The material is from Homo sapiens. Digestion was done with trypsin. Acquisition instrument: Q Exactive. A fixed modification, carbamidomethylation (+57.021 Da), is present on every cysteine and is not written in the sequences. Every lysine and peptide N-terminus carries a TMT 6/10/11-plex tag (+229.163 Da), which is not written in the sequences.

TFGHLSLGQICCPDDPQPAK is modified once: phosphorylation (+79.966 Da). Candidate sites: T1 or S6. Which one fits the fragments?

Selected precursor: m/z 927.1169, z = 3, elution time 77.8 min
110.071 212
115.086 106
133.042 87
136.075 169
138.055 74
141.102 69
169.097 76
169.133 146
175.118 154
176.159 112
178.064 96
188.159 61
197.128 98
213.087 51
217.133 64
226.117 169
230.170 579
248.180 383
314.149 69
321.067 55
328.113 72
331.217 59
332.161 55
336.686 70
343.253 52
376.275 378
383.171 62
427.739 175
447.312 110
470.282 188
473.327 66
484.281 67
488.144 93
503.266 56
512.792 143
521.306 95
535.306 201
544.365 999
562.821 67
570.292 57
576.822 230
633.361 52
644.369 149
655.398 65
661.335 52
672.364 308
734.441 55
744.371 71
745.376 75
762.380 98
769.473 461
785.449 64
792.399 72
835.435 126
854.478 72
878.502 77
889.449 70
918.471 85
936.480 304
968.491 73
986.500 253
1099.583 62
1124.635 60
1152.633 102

Answer: S6 (TFGHLS[Phospho]LGQICCPDDPQPAK). b4^2 at 336.686, b3 at 535.306 and b4 at 672.364 will fit S6 but will not fit T1.

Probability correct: 99%
Fragment matches:
544.365,y3
230.170,cleaved tag
769.473,y5
376.275,y1
672.364,b4
576.822,b9-H3PO4^2
110.071,imm(H)
535.306,b3
427.739,b6-H3PO4^2
226.117,int(PQ)
644.369,a4
512.792,b8-H3PO4^2
447.312,y2
1152.633,b9-H3PO4
488.144,int(CPDD)
133.042,imm(C(cam))
169.097,int(PA)
328.113,int(PDD)
336.686,b4^2
141.102,int(PA-CO)
484.281,b7-H3PO4^2
655.398,y4-NH3
785.449,b5
331.217,b1
321.067,int(CC)
633.361,b10-H3PO4^2
213.087,int(PD)